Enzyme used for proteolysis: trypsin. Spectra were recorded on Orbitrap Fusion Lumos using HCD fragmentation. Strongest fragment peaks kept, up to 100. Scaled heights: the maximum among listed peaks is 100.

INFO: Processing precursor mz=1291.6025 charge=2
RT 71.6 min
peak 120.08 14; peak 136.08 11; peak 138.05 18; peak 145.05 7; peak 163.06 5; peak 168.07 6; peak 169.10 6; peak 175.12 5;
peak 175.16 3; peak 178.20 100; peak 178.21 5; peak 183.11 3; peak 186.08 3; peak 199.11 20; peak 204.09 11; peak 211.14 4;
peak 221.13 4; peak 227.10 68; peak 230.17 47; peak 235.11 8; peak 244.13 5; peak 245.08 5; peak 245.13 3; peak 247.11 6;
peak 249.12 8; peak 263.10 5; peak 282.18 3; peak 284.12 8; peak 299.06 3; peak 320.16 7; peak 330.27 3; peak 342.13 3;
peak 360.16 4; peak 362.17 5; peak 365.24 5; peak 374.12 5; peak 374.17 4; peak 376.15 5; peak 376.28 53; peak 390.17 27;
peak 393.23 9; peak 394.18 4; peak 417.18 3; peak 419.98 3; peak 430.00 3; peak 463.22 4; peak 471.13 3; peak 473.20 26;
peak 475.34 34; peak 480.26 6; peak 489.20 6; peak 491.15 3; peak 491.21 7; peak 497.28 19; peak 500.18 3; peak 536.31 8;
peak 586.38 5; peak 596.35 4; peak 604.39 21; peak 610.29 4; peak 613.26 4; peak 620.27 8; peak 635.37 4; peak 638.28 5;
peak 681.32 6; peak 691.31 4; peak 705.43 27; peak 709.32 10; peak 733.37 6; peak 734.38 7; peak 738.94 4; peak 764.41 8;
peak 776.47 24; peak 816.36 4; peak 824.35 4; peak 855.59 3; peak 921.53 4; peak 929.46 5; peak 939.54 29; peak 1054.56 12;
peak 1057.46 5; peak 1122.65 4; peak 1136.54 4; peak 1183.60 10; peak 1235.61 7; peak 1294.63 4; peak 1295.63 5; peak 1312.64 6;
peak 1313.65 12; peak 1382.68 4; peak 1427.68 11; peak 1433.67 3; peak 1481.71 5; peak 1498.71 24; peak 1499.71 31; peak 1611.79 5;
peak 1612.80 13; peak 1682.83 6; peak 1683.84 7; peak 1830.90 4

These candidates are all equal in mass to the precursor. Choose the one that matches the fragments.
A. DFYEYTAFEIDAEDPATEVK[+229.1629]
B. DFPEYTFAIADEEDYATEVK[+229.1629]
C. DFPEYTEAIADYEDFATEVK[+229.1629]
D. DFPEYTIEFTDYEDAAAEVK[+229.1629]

B; DFPEYTFAIADEEDYATEVK[+229.1629]. b and y ions matched to peaks: 6 for A, 16 for B, 8 for C and 6 for D.

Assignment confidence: near certain, 99%
Explained peaks: 376.28 is y_1, 230.17 is tag ion, 475.34 is y_2, 1499.71 is y_11 isotope, 939.54 is y_6, 390.17 is int. PEY, 705.43 is y_4, 776.47 is y_5, 1498.71 is y_11, 604.39 is y_3, 120.08 is imm(F), 1054.56 is y_7, 1427.68 is y_10, 136.08 is imm(Y), 1183.60 is y_8, 709.32 is int. PEYTFA, 235.11 is a_2, 1683.84 is y_13 isotope, 320.16 is int. TFA, 491.21 is int. PEYT, 1312.64 is y_9, 1682.83 is y_13, 489.20 is b_4, 1611.79 is y_12, 1295.63 is y_9-H2O isotope, 638.28 is int. PEYTF, 374.12 is int. DEE, 586.38 is y_3-H2O, 263.10 is b_2, 360.16 is b_3, 1294.63 is y_9-H2O, 921.53 is y_6-H2O, 374.17 is int. FPE